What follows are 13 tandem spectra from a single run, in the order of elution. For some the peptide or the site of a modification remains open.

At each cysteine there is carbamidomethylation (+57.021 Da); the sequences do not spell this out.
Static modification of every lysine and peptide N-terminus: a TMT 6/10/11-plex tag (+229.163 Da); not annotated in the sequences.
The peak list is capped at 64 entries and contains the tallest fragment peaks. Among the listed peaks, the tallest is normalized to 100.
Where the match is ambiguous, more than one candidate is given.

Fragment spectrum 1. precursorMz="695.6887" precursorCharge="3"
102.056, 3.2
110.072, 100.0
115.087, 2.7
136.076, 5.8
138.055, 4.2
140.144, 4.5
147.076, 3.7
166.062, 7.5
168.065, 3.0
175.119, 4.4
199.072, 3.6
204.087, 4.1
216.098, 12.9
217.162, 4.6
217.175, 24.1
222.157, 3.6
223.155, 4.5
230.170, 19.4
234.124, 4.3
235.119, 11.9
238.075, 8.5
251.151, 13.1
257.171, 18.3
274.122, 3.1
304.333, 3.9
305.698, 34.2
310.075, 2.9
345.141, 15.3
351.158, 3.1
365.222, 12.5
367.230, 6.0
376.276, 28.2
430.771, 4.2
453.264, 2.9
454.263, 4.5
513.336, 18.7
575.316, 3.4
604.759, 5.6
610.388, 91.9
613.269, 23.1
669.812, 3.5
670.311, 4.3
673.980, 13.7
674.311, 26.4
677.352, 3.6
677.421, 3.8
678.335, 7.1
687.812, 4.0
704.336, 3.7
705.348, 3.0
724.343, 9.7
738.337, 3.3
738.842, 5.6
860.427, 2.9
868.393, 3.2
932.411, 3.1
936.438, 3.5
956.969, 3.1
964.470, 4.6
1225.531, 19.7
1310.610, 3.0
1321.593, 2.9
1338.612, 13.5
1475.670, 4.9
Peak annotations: 376.276 y1+, 513.336 y2+, 257.171 y2++, 610.388 y3+, 305.698 y3++, 430.771 y5++, 575.316 y8++, 367.230 b1+, 454.263 b2+, 223.155 int. LH-CO, 235.119 int. HP, 251.151 int. LH, 110.072 Imm-H, 230.170 intact tag
Top candidate: HSHN(deam)NNSSDLHPHK selected as M+2
Est. probability: 35%
Could also be: HSHNNN(deam)SSDLHPHK selected as M+2, probability 30%; HSHNN(deam)NSSDLHPHK selected as M+2, probability 20%; anything else, probability 15%
Species: Homo sapiens

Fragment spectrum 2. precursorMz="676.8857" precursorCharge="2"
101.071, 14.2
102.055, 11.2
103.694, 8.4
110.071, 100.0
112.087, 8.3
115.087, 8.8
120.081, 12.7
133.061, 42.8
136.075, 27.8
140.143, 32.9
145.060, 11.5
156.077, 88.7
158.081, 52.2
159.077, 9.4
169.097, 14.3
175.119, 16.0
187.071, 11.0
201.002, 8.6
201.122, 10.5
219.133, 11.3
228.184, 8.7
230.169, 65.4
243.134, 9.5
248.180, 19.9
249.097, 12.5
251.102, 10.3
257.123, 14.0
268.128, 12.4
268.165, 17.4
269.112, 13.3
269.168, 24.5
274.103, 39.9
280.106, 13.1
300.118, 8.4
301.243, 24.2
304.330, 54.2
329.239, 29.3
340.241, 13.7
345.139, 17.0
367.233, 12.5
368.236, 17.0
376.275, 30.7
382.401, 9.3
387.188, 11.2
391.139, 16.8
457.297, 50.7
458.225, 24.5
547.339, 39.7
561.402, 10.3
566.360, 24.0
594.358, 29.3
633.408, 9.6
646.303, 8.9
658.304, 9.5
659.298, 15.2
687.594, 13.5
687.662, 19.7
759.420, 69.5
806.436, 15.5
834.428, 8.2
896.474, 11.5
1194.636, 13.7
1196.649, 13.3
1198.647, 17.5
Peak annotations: 376.275 y1+, 547.339 y3+, 759.420 y5+, 896.474 y6+, 329.239 b1+, 457.297 b2+, 594.358 b3+, 806.436 b5+, 301.243 a1+, 566.360 a3+, 101.071 Imm-Q, 110.071 Imm-H, 230.169 intact tag
Top candidate: VQHPN(deam)GNK
Est. probability: 98%
Chemical formula: C53[13C]8H99N15[15N]2O17 | Mass error: -3.4 ppm | Explained intensity: 36% | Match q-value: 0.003

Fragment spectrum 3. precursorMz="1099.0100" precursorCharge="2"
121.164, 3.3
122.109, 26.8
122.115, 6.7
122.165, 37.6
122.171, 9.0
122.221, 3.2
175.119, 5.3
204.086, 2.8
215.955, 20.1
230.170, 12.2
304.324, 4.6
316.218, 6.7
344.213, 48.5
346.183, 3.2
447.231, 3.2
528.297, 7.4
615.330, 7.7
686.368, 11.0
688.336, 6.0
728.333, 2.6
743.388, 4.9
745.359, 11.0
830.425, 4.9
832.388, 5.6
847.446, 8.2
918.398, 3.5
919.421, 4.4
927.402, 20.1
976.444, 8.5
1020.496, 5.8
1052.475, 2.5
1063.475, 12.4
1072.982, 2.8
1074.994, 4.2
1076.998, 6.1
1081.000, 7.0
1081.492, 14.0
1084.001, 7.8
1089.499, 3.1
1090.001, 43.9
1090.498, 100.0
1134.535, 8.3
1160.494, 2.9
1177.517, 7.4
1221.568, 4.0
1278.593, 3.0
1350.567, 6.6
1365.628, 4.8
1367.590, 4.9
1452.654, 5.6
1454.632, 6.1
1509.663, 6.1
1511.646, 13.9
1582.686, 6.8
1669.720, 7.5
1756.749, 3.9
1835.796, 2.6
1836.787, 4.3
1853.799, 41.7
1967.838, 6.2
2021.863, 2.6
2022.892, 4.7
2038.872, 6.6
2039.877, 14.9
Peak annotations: 175.119 y1+, 346.183 y3+, 447.231 y4+, 688.336 y7+, 745.359 y8+, 832.388 y9+, 919.421 y10+, 976.444 y11+, 1063.475 y12+, 1177.517 y13+, 1367.590 y14+, 1454.632 y15+, 1511.646 y16+, 1582.686 y17+, 1669.720 y18+, 1756.749 y19+, 1853.799 y20+, 927.402 y20++, 344.213 b1+, 528.297 b3+, 615.330 b4+, 686.368 b5+, 743.388 b6+, 830.425 b7+, 1020.496 b8+, 1134.535 b9+, 1221.568 b10+, 1278.593 b11+, 1365.628 b12+, 1452.654 b13+, 1509.663 b14+, 2022.892 b20+, 728.333 y8-NH3+, 1160.494 y13-NH3+, 1350.567 y14-NH3+, 1835.796 y20-H2O+, 1836.787 y20-NH3+, 918.398 y20-H2O++, 316.218 a1+, 1090.001 precursor-H2O++, 1090.498 precursor-NH3++, 230.170 intact tag
Top candidate: NPSSAGSW(kyn)NSGSSGPGSTGNR
Est. probability: 90%
Chemical formula: C84[13C]4H138N29[15N]O36 | Mass error: +2.7 ppm | Explained intensity: 71% | Species: Homo sapiens

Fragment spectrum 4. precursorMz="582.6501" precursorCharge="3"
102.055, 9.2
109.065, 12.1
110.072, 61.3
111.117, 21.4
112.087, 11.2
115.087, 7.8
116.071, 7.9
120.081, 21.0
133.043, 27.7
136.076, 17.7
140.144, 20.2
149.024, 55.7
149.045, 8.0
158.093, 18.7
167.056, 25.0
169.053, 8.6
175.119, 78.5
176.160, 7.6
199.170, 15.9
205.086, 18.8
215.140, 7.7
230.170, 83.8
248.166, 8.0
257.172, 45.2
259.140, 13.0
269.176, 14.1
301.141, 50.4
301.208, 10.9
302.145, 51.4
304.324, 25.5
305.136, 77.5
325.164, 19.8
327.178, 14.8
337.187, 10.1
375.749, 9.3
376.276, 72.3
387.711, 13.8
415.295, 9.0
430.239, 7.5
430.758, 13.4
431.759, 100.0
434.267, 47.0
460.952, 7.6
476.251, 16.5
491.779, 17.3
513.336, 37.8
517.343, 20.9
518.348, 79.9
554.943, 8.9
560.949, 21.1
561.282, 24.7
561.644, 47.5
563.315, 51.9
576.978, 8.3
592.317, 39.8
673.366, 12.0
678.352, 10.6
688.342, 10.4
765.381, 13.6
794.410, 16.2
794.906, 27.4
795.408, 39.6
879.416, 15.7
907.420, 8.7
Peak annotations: 175.119 y1+, 563.315 y5+, 678.352 y6+, 765.381 y7+, 879.416 y8+, 375.749 b2++, 158.093 y1-NH3+, 259.140 y2-NH3+, 112.087 Imm-R-NH3, 136.076 Imm-Y, 230.170 intact tag
Top candidate: YKN(deam)NSDISSTR selected as M+2
Est. probability: 75%
Could also be: anything else, probability 25%

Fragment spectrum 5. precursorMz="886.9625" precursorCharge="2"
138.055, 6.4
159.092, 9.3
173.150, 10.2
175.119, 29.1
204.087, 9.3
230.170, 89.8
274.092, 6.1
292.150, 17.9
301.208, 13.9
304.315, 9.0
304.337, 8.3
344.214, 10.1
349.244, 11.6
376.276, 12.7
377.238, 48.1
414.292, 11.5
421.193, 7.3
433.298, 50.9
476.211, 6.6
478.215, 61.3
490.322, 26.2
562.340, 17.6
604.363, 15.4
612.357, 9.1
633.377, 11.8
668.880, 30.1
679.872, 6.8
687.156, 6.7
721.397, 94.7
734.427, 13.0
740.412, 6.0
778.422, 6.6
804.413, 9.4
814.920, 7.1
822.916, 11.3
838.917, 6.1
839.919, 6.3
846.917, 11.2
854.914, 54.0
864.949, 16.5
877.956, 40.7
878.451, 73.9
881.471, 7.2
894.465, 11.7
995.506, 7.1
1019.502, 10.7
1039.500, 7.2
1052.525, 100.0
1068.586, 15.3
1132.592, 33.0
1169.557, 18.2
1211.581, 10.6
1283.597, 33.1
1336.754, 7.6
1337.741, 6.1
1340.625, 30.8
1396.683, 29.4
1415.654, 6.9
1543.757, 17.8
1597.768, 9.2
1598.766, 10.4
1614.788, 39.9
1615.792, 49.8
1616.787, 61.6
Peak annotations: 376.276 y1+, 433.298 y2+, 562.340 y3+, 633.377 y4+, 734.427 y5+, 995.506 y7+, 1052.525 y8+, 377.238 b1+, 490.322 b2+, 604.363 b3+, 349.244 a1+, 230.170 intact tag
Top candidate: FLNN(deam)GTCTAEGK selected as M+2
Est. probability: 90%
Chemical formula: C70[13C]8H125N17[15N]2O25S | Explained intensity: 28% | Species: Homo sapiens

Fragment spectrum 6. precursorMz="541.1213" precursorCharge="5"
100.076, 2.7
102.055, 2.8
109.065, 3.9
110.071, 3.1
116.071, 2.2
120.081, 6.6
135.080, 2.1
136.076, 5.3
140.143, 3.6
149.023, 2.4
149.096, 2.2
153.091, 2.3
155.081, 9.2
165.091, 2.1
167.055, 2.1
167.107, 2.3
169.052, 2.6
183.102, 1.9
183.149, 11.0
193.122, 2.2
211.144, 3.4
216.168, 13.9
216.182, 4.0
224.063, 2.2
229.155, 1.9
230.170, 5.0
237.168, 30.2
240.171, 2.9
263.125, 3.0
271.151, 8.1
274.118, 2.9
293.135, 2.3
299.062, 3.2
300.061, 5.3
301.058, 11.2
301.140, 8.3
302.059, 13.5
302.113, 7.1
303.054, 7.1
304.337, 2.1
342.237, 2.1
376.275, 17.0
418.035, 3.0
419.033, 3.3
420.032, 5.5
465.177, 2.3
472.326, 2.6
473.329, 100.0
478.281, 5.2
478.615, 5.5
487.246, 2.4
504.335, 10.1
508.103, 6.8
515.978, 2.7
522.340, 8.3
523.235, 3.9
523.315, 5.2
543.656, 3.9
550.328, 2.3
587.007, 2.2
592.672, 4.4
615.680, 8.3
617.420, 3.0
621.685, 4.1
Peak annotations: no ion series assigned
Top candidate: no peptide assigned

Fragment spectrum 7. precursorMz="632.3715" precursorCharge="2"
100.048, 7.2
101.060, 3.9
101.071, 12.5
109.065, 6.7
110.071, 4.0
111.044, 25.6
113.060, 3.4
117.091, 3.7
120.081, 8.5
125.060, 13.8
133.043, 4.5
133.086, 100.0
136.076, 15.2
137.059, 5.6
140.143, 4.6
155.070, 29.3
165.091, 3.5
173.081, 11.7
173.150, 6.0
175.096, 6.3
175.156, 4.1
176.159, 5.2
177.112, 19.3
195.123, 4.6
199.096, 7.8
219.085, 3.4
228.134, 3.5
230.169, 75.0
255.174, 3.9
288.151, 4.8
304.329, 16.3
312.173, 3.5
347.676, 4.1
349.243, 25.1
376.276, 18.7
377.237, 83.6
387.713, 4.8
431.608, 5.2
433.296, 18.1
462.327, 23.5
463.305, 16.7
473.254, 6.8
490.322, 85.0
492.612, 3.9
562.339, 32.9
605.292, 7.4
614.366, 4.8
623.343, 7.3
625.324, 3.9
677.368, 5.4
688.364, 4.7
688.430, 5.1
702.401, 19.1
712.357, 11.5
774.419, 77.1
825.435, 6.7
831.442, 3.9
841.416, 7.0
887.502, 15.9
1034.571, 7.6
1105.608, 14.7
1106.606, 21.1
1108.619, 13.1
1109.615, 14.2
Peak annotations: 376.276 y1+, 433.296 y2+, 562.339 y3+, 677.368 y4+, 774.419 y5+, 387.713 y5++, 887.502 y6+, 377.237 b1+, 490.322 b2+, 702.401 b4+, 831.442 b5+, 349.243 a1+, 462.327 a2+, 120.081 Imm-F, 230.169 intact tag
Top candidate: FLPDEGK
Est. probability: 99%
Chemical formula: C53[13C]8H96N10[15N]2O16 | Mass error: +0.6 ppm | Explained intensity: 49% | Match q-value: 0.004 | Species: Homo sapiens

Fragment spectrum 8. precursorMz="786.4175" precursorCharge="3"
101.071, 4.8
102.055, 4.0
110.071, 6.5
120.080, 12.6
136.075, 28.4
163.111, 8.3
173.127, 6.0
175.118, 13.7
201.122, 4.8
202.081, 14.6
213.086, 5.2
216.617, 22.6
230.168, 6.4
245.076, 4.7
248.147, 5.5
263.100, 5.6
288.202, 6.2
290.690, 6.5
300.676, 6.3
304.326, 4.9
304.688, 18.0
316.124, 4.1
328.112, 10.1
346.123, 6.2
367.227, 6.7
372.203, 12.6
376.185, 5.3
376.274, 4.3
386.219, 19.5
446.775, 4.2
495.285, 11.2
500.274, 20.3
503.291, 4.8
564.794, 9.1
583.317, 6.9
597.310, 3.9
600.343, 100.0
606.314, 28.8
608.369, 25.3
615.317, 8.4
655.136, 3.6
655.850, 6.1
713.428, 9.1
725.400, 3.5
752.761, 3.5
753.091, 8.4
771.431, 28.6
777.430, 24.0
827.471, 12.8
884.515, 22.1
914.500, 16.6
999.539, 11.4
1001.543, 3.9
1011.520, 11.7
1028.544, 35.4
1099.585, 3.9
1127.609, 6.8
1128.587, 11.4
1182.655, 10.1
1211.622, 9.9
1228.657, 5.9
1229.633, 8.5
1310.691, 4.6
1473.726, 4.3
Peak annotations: 175.118 y1+, 288.202 y2+, 503.291 y4+, 600.343 y5+, 300.676 y5++, 713.428 y6+, 827.471 y7+, 914.500 y8+, 1028.544 y9+, 1127.609 y10+, 1228.657 y11+, 367.227 b1+, 495.285 b2+, 248.147 b2++, 608.369 b3+, 304.688 b3++, 771.431 b4+, 386.219 b4++, 884.515 b5+, 999.539 b6+, 500.274 b6++, 1128.587 b7+, 564.794 b7++, 1229.633 b8+, 615.317 b8++, 583.317 y5-NH3+, 1011.520 y9-NH3+, 1211.622 b8-H2O+, 606.314 b8-H2O++, 1310.691 b9-H2O+, 655.850 b9-H2O++, 173.127 int. TV-CO, 201.122 int. TV, 202.081 int. NS, 245.076 int. DE, 316.124 int. NSN, 328.112 int. DET-H2O, 346.123 int. DET, 101.071 Imm-Q, 102.055 Imm-E, 110.071 Imm-H, 136.075 Imm-Y, 230.168 intact tag
Top candidate: HQLYIDETVNSNIPTNLR selected as M+1
Est. probability: 90%
Chemical formula: C100[13C]4H167N28[15N]O33 | Explained intensity: 79% | Species: Homo sapiens

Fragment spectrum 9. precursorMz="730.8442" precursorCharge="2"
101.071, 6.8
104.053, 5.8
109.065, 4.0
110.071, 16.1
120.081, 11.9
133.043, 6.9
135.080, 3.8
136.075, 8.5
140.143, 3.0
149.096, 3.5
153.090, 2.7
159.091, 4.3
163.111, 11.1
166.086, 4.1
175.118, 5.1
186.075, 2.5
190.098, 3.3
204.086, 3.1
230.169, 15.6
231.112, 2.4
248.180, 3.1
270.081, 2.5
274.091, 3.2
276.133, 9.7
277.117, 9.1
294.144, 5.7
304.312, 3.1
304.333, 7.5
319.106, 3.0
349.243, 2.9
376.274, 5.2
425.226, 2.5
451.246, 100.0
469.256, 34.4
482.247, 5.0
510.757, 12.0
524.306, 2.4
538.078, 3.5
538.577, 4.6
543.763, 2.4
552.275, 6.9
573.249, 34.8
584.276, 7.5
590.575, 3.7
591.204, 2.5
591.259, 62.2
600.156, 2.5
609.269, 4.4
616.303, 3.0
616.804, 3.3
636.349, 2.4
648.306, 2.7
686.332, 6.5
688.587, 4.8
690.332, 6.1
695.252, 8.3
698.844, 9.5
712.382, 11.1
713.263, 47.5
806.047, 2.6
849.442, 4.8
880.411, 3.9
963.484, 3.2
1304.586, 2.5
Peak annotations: 166.086 y1+, 294.144 y2+, 524.306 b2+, 712.382 b4+, 849.442 b5+, 425.226 b5++, 963.484 b6+, 482.247 b6++, 510.757 b7++, 584.276 b8++, 648.306 b9++, 276.133 y2-H2O+, 277.117 y2-NH3+, 349.243 a1+, 698.844 precursor-CH4SO++, 101.071 Imm-Q, 104.053 Imm-M, 110.071 Imm-H, 120.081 Imm-F, 230.169 intact tag
Top candidate: FFTSHNGM(ox)QF
Est. probability: 90%
Chemical formula: C64[13C]4H94N15[15N]O18S | Mass error: -1.3 ppm | Explained intensity: 25% | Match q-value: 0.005 | Species: Homo sapiens

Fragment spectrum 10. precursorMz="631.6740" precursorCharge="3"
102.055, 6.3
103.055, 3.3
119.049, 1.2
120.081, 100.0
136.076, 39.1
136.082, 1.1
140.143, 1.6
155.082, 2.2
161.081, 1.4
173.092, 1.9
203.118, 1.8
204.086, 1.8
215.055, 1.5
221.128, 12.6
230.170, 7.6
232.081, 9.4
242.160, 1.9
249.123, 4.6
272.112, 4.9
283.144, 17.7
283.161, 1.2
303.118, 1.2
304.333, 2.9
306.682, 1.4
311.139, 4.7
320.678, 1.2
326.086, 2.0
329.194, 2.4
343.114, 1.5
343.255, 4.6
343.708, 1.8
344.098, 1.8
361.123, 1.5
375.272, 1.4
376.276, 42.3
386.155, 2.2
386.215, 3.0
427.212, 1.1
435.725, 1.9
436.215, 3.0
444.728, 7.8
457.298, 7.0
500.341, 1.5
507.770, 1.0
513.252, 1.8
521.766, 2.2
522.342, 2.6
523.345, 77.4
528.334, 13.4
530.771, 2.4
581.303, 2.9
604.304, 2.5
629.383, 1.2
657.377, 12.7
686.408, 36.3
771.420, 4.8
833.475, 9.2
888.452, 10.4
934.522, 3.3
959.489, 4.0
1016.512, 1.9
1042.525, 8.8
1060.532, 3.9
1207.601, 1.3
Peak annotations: 376.276 y1+, 523.345 y2+, 686.408 y3+, 343.708 y3++, 833.475 y4+, 934.522 y5+, 343.255 b1+, 457.298 b2+, 528.334 b3+, 657.377 b4+, 771.420 b5+, 500.341 a3+, 629.383 a4+, 155.082 int. AT-H2O, 173.092 int. AT, 221.128 int. TF-CO, 249.123 int. TF, 283.144 int. FY-CO, 311.139 int. FY, 102.055 Imm-E, 120.081 Imm-F, 136.076 Imm-Y, 230.170 intact tag
Top candidate: LNAENN(deam)ATFYFK selected as M+2
Est. probability: 80%
Could also be: LNAENNATFYFK selected as M+3, probability 5%
Species: Homo sapiens

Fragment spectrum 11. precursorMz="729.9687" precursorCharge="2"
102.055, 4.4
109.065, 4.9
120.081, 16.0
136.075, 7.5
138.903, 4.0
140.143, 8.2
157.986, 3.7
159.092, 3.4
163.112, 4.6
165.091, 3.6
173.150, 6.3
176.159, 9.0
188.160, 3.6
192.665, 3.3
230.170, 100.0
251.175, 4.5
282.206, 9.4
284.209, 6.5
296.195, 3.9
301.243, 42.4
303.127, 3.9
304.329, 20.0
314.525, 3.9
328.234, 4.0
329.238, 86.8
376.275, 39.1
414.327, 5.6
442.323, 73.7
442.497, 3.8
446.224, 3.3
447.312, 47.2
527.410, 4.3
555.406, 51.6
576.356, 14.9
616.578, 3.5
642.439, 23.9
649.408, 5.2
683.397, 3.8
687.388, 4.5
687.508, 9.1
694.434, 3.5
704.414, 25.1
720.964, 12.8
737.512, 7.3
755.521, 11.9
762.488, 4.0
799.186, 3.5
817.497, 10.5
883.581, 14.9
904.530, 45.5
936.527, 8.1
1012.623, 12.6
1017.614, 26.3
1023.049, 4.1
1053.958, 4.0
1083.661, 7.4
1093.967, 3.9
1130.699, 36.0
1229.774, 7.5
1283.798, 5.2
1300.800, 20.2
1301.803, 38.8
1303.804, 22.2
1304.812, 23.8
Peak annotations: 376.275 y1+, 447.312 y2+, 576.356 y3+, 704.414 y4+, 817.497 y5+, 904.530 y6+, 1017.614 y7+, 1130.699 y8+, 329.238 b1+, 442.323 b2+, 555.406 b3+, 642.439 b4+, 755.521 b5+, 883.581 b6+, 1012.623 b7+, 1083.661 b8+, 687.388 y4-NH3+, 737.512 b5-H2O+, 301.243 a1+, 414.327 a2+, 527.410 a3+, 720.964 precursor-H2O++, 102.055 Imm-E, 230.170 intact tag
Top candidate: VLISLQEAK
Est. probability: 99%
Chemical formula: C61[13C]8H121N13[15N]2O18 | Mass error: +0.4 ppm | Explained intensity: 69% | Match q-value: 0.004 | Species: Homo sapiens

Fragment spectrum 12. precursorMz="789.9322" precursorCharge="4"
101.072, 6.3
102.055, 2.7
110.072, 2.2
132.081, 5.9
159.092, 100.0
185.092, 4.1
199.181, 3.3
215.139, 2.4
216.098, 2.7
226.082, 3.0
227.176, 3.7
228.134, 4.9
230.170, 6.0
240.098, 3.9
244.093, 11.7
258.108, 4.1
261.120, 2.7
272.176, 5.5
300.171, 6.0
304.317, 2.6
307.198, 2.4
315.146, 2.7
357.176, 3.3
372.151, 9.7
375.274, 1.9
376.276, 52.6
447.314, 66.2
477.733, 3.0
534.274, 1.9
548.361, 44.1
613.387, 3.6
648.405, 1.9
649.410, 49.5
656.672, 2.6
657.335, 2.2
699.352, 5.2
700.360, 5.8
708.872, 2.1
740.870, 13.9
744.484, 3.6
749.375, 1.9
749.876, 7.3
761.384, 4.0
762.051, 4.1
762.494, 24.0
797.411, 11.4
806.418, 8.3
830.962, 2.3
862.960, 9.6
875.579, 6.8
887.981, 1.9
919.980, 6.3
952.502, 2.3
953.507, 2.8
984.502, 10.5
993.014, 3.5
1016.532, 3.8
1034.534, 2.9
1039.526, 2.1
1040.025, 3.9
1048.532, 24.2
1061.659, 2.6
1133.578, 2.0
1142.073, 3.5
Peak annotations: 376.276 y1+, 447.314 y2+, 548.361 y3+, 649.410 y4+, 762.494 y5+, 875.579 y6+, 1061.659 y7+, 700.360 b4+, 744.484 y5-H2O+, 199.181 int. LI-CO, 215.139 int. LT, 216.098 int. NE-CO, 226.082 int. NE-H2O, 227.176 int. LI, 228.134 int. IN, 240.098 int. EQ-H2O, 244.093 int. NE, 258.108 int. EQ, 272.176 int. WL-CO, 300.171 int. WL, 315.146 int. QW, 357.176 int. INE, 372.151 int. NEQ, 101.072 Imm-Q, 102.055 Imm-E, 110.072 Imm-H, 159.092 Imm-W, 230.170 intact tag
Top candidate: M(ox)VSHHN(deam)LTTGATLINEQWLLTTAK selected as M+2
Est. probability: 30%
Could also be: M(ox)VSHHNLTTGATLIN(deam)EQWLLTTAK selected as M+2, probability 30%; M(ox)VSHHNLTTGATLINEQWLLTTAK selected as M+3, probability 25%; M(ox)VSHHNLTTGATLINEQ(deam)WLLTTAK selected as M+2, probability 5%

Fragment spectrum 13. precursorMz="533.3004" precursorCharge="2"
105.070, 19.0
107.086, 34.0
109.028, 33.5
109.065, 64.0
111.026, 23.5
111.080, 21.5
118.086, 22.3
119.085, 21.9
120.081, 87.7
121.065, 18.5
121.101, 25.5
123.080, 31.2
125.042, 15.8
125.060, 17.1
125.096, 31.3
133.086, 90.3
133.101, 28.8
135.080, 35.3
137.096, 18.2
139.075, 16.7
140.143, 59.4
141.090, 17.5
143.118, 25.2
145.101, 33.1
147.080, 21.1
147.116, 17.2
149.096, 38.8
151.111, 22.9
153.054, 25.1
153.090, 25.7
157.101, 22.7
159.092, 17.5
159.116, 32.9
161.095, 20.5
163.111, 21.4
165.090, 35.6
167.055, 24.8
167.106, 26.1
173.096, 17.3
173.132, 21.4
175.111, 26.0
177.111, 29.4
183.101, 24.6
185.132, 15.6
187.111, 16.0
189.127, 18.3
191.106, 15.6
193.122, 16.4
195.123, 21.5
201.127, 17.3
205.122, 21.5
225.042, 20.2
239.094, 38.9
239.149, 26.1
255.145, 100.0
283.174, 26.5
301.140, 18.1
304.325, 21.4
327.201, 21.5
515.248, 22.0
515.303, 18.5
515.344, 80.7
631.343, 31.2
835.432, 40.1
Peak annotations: no ion series assigned
Top candidate: no reliable match

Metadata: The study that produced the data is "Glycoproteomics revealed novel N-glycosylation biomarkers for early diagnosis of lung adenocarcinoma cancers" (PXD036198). Biological source: Homo sapiens. The study asked whether plasma protein N-glycosylation sites can serve as biomarkers for early diagnosis of lung adenocarcinoma. Plasma from stage I lung adenocarcinoma patients and healthy controls was TMT-labelled, enriched for N-glycopeptides and analysed by LC-MS/MS. Only a few fraction runs of one multiplexed set are deposited here. Experimental condition: material: blood plasma; extract: HILIC-enriched N-glycopeptides, deglycosylated with PNGase F; mixed groups: stage I lung adenocarcinoma and healthy controls. The digest was prepared with trypsin. Setup: Q Exactive HF, HCD.